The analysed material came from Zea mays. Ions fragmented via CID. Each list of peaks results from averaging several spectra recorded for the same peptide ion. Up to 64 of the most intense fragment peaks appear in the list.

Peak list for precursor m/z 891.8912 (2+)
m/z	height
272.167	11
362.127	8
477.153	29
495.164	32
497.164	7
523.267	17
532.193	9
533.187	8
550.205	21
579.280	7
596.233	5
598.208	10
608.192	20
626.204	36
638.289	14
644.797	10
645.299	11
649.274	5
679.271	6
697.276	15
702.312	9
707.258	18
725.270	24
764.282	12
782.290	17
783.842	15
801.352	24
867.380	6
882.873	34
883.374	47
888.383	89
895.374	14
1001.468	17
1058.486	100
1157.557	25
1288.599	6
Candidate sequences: {"ESYDMVGISYDNHPR": "99%"}
Elemental formula: C76H111N21O27S
Explained intensity: 93%
Residues the ladder does not order: E1-S2, N12-H13, P14-R15
Assignments:
- y_2, 272.167
- b_3-H2O, 362.127
- b_4-H2O, 477.153
- b_4, 495.164
- internal SYDM, 497.164
- y_4, 523.267
- y_10++, 579.280
- a_5, 598.208
- b_5-H2O, 608.192
- b_5, 626.204
- y_5, 638.289
- y_11++, 644.797
- y_11++ isotope, 645.299
- a_6, 697.276
- y_12++, 702.312
- b_6-H2O, 707.258
- b_6, 725.270
- b_7-H2O, 764.282
- b_7, 782.290
- y_13++, 783.842
- y_6, 801.352
- a_8, 867.380
- p-H2O++, 882.873
- p-H2O++ isotope, 883.374
- y_7, 888.383
- b_8, 895.374
- y_8, 1001.468
- y_9, 1058.486
- y_10, 1157.557
- y_11, 1288.599